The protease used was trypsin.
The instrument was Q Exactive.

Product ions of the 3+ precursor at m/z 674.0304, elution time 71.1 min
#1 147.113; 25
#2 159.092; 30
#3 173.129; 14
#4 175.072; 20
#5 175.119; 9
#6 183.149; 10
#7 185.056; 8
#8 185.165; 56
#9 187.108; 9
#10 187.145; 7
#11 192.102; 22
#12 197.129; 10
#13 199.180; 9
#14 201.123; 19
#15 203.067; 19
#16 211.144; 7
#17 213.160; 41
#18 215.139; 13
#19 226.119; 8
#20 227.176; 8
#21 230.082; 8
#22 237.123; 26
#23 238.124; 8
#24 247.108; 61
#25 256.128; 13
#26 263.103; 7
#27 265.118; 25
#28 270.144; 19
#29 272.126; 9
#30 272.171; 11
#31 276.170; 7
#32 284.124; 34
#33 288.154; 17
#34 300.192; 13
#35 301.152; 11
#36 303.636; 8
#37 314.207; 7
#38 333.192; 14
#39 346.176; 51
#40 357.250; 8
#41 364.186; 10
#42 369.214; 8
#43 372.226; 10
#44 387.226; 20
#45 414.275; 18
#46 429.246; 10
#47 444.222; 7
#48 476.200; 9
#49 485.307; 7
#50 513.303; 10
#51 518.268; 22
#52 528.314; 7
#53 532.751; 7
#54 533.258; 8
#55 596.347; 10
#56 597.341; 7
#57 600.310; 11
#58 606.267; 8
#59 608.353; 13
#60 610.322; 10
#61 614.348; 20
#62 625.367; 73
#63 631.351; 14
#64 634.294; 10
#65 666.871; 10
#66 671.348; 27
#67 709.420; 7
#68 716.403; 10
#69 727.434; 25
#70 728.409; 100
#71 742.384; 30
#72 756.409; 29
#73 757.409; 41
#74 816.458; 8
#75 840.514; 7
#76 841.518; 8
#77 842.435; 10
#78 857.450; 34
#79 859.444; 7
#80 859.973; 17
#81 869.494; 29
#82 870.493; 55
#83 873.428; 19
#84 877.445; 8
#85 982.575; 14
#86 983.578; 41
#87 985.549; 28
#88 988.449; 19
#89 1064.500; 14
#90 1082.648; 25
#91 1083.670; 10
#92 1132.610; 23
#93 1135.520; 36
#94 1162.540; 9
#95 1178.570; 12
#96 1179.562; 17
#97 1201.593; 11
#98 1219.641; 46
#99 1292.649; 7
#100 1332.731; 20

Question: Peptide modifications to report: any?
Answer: No reportable modification.

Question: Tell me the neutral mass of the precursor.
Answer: The neutral mass is 2019.069 Da, from (m/z − 1.00728) × 3.

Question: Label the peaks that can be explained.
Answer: {"a2": 175.072, "y1": 175.119, "b2-H2O": 185.056, "b2": 203.067, "int SSI-H2O": 270.144, "b3-H2O": 284.124, "int SSI": 288.154, "int SIV": 300.192, "int PIGT": 369.214, "int VSSI": 387.226, "y4-NH3": 444.222, "b5": 476.200, "y5": 518.268, "y11++": 610.322, "y6": 631.351, "y12++": 666.871, "y13++": 716.403, "y7": 728.409, "y15++": 816.458, "y8": 857.450, "y16++": 859.973, "y9": 985.549, "y10": 1132.610, "y11": 1219.641, "y12": 1332.731}

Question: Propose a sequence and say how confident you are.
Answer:
1) DSVSSIVISFKEPIGTQGR (secure, 99%)
Likely interfering peptide: YTVILMPNGPLK [z=2] - y1 147.113, b2 265.118, y3 357.250, b3 364.186, y5 528.314, y6 625.367, y7 756.409, y8 869.494, y9 982.575